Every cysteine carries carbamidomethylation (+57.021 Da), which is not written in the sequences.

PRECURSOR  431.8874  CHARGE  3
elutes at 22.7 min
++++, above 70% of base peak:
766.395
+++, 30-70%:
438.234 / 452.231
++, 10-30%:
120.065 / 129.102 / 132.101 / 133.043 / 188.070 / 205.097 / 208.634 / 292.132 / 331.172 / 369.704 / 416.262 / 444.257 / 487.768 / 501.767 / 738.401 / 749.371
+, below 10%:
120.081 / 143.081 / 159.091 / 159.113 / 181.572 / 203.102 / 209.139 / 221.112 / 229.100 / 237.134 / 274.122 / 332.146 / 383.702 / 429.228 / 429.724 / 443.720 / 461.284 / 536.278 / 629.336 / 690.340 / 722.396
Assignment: SRSIQGHHVCL [0.99]
Mods: only the fixed ones
Formula: C53H88N20O16S
Theoretical neutral mass: 1292.6408 Da
Precursor mass error: -0.3 ppm
Explained intensity: 58%
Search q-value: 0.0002
Protein match: AP-3 complex subunit delta-1 (AP3D1, O14617)
Residues: 1108-1118
Observed mass: 1292.640 Da
Order taken from the database: S1-S3, Q5-G6
Peak annotations:
766.395,b7
452.231,b8²⁺
133.043,Imm-C(cam)
738.401,a7
444.257,b4
749.371,b7-NH3
292.132,y2
501.767,b9²⁺
331.172,b3
416.262,a4
132.101,y1
383.702,b7²⁺
629.336,b6
209.139,int. HV-CO
274.122,y2-H2O
443.720,b8-NH3²⁺
237.134,int. HV
332.146,int. GHH

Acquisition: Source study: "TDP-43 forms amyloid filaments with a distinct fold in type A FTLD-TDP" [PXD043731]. Sample origin: Homo sapiens. Digestion protease: chymotrypsin. These are HCD spectra acquired on Orbitrap Eclipse.